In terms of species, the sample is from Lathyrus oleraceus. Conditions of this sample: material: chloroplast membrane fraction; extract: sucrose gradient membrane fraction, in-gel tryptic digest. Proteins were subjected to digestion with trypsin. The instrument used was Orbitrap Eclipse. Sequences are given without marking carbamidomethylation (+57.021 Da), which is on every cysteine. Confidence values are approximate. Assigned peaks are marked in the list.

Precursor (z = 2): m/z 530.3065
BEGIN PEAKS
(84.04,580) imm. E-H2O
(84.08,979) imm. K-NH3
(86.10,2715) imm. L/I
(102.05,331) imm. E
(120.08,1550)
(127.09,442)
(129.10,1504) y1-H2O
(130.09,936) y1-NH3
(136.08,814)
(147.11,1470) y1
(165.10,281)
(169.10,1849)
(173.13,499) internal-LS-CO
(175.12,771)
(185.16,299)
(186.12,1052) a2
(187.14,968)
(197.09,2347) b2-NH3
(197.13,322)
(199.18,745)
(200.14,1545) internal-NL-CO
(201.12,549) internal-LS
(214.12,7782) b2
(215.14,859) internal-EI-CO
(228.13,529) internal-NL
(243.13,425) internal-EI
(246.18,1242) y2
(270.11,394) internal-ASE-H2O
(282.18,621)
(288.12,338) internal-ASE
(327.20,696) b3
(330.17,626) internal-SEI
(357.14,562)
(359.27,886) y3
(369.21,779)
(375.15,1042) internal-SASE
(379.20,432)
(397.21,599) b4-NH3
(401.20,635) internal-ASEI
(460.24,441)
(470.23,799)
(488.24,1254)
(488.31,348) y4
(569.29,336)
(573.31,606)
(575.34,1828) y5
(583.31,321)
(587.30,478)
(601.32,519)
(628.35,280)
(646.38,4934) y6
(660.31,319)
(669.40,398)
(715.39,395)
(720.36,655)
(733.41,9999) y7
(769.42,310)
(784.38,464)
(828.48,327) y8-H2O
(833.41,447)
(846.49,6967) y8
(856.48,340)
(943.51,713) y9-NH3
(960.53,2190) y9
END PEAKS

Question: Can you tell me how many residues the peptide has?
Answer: Length: 10 residues.

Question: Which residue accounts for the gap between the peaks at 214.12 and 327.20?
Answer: Observed difference: 113.08. Matching residue: leucine or isoleucine (L/I). Residue mass: 113.08.

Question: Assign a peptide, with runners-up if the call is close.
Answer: VNLSASEIVK
Assignment confidence: very strong, 99%
Alternatives: n/a

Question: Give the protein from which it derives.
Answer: Peptidase M3A/M3B catalytic domain-containing protein (KIW84_052828, A0A9D5AHY9, Pisum sativum), residues 61 to 70.

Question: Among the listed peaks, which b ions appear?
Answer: b2 and b3.